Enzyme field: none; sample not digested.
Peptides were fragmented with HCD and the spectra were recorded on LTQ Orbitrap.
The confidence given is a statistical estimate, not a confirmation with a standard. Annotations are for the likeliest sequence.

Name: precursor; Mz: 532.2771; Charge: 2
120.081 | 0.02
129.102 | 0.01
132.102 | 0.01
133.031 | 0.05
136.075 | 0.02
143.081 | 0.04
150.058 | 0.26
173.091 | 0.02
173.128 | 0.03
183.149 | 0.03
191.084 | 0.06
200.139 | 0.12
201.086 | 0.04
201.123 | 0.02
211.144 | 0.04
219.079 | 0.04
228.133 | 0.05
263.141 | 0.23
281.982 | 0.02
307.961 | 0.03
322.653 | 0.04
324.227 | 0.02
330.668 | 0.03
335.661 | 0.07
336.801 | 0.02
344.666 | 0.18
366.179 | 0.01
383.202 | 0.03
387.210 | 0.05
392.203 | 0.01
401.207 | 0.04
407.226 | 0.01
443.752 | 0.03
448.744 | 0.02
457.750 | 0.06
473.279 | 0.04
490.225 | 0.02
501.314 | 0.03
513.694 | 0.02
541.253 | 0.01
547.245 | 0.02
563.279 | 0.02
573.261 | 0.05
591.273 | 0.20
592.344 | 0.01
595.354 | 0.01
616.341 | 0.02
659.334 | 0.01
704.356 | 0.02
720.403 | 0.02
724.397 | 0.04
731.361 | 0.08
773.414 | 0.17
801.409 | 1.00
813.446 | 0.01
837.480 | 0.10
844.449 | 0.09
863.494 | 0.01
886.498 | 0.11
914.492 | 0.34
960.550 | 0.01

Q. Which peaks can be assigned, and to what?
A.
150.058,y1+
263.141,y2+
473.279,y4+
490.225,b4+
591.273,b5+
344.666,b6++
801.409,b7+
401.207,b7++
914.492,b8+
457.750,b8++
573.261,b5-H2O+
335.661,b6-H2O++
392.203,b7-H2O++
448.744,b8-H2O++
563.279,a5+
773.414,a7+
886.498,a8+
173.091,int. AT
183.149,int. PL-CO
211.144,int. PL
324.227,int. PLL

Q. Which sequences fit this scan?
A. MRMATPLLM, secure
Likely interfering peptide: SMLDDLRNV [z=2] - b2+ 219.079, y4+ 501.314, y5+ 616.341, y6+ 731.361, y7+ 844.449